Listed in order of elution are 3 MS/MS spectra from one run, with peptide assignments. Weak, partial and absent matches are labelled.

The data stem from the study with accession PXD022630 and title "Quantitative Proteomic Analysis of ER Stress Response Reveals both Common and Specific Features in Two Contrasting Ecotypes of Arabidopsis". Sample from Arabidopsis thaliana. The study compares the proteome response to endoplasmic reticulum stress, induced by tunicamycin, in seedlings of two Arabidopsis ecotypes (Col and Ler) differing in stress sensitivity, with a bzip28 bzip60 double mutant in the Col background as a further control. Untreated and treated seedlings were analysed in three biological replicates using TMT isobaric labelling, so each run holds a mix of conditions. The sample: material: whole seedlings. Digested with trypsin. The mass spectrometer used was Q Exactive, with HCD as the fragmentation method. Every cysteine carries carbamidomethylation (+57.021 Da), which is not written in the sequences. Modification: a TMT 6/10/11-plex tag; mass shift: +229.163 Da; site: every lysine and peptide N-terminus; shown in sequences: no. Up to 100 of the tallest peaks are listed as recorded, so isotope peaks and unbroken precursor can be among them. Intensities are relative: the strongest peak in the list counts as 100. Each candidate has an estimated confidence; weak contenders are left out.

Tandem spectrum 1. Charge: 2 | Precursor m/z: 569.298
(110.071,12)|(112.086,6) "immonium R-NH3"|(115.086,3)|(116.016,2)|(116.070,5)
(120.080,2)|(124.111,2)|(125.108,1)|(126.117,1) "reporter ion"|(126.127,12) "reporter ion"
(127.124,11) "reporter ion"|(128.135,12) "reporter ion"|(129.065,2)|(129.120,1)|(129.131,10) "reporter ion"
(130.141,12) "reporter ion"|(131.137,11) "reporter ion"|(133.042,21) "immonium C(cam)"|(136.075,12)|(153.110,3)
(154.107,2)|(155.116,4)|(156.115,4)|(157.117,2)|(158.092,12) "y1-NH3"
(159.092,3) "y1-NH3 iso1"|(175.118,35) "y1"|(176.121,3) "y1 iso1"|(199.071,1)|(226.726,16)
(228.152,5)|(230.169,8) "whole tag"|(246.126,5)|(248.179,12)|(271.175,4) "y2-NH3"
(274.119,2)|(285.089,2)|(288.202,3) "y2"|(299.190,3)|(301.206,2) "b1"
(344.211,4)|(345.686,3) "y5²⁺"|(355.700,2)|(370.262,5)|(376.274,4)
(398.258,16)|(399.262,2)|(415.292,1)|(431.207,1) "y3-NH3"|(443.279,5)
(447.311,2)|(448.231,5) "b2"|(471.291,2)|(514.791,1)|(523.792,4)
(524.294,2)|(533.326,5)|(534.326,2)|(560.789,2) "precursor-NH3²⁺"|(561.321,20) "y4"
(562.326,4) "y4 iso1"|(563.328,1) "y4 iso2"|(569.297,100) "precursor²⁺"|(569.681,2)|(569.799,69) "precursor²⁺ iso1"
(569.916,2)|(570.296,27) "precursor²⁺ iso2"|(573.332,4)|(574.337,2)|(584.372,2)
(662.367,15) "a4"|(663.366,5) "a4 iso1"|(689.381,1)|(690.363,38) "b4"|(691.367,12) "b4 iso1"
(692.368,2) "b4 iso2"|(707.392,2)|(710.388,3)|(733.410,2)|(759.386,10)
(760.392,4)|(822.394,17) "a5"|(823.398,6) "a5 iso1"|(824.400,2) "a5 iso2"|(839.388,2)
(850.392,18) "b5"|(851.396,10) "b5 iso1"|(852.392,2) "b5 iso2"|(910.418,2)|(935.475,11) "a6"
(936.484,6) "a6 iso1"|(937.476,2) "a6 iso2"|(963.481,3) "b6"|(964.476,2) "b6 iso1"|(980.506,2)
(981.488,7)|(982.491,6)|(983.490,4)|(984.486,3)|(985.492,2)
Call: AM(ox)EICLR
Chance of being right: 50%
Not ruled out: AM(ox)EILCR, 15%
The peaks leave doubt about the order of one residue pair.

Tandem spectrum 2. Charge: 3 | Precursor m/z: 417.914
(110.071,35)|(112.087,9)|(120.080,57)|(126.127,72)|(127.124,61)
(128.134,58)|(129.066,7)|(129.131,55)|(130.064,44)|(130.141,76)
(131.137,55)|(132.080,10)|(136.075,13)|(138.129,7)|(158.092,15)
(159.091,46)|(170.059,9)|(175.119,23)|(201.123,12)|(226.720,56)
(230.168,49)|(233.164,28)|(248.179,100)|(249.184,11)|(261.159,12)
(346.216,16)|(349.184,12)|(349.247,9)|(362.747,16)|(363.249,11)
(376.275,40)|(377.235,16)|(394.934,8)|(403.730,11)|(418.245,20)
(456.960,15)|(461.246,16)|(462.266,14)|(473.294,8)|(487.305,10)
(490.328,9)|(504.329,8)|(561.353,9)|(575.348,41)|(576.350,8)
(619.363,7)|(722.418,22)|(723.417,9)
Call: not identified

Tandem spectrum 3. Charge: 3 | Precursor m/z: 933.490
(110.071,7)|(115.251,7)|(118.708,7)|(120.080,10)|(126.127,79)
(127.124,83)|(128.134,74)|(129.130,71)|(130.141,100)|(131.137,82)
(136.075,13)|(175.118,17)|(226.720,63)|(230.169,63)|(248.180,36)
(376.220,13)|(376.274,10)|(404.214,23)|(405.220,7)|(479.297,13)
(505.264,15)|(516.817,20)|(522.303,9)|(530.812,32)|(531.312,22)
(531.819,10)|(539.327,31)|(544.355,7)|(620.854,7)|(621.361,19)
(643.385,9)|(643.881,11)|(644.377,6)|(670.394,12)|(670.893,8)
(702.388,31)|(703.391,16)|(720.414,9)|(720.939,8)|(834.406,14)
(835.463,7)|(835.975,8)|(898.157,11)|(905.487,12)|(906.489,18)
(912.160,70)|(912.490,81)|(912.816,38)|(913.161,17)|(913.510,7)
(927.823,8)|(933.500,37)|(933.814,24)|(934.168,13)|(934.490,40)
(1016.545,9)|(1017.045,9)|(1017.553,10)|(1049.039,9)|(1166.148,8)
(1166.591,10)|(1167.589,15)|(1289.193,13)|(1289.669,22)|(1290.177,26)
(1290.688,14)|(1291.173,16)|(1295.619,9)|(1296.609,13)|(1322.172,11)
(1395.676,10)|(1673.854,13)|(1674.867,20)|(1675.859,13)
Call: no confident match